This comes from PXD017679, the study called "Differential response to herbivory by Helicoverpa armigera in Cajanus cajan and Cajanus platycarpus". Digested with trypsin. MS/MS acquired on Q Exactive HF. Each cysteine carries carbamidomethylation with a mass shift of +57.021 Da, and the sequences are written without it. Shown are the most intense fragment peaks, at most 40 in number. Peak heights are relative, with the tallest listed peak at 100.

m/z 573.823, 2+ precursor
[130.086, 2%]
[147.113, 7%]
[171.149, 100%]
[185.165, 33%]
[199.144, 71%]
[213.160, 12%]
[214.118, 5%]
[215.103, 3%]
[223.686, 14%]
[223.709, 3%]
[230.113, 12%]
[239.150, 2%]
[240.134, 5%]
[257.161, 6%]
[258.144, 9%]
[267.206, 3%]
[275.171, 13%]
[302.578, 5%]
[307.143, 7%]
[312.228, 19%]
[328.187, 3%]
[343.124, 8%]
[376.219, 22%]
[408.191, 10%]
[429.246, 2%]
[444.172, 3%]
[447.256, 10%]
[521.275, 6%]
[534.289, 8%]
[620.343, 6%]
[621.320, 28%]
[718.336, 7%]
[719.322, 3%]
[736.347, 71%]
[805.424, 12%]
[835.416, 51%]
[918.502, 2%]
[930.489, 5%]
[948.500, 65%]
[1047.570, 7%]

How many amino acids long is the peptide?
Its length is 11 residues.

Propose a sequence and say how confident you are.
VVLVDSSATQK (confident, 99%)

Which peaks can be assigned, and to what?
{"a2": 171.149, "b2": 199.144, "y7": 736.347, "y9": 948.500, "y8": 835.416, "int(VL-CO)": 185.165, "y6": 621.320, "y3": 376.219, "b3": 312.228, "y2": 275.171, "int(TQ)": 230.113, "int(VL)": 213.160, "y4": 447.256, "y2-NH3": 258.144, "y5": 534.289, "y7-H2O": 718.336, "y1": 147.113, "y10": 1047.570, "y2-H2O": 257.161, "y9-H2O": 930.489, "int(LVD)": 328.187, "int(VD)": 215.103, "y7-NH3": 719.322, "y4-H2O": 429.246, "y1-NH3": 130.086}

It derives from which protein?
phosphoribosylformylglycinamidine synthase (KK1_045178, A0A151QUH5), residues 621 to 631; the same sequence is also encoded elsewhere (other genes: 1).

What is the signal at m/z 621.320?
Ion y6 is the peak at m/z 621.320: the last 6 residues (SSATQK), charge 1+.

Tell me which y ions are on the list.
y1, y2, y3, y4, y5, y6, y7, y8, y9 and y10.

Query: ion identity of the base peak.
The signal at m/z 171.149 corresponds to a2, namely the first 2 residues (VV), charge 1+, minus CO.